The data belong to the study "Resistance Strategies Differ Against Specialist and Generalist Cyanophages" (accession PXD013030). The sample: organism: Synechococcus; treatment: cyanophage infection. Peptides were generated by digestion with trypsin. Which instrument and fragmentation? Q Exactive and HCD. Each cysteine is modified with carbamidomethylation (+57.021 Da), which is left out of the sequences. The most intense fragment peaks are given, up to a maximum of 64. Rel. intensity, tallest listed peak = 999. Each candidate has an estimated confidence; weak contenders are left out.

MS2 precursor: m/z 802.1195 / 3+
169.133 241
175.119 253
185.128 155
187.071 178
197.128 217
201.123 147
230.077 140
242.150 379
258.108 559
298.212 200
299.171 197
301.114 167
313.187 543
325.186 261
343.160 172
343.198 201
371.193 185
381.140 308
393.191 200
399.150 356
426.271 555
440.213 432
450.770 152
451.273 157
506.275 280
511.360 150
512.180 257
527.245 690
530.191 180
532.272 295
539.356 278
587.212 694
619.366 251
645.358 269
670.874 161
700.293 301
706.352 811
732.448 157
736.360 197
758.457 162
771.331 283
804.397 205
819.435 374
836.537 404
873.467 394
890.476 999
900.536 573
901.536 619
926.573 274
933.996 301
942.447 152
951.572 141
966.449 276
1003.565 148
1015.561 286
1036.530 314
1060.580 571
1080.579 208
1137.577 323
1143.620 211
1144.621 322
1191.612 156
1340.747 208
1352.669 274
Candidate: LQALLPSIGGDPVQDPALLLAM(+15.99)R (confidence 90%)
Chemical formula: C107H182N28O32S | Share of listed intensity explained: 38% | Bond coverage: 12 of 22 | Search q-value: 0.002 | Neutral mass: 2403.337 Da
Ions assigned: y1 175.12 | int GGD 230.08 | b2 242.15 | int ALL 298.21 | b3 313.19 | int PVQ 325.19 | int VQD 343.16 | y3 393.19 | b4 426.27 | int DPVQ 440.21 | y8^2 450.77 | y8^2 iso1 451.27 | y4 506.28 | a5 511.36 | int PSIGGD 527.25 | b5 539.36 | y5 619.37 | y6 732.45 | y8-64 836.54 | y8 900.54 | y8 iso1 901.54 | y9 1015.56 | y10 1143.62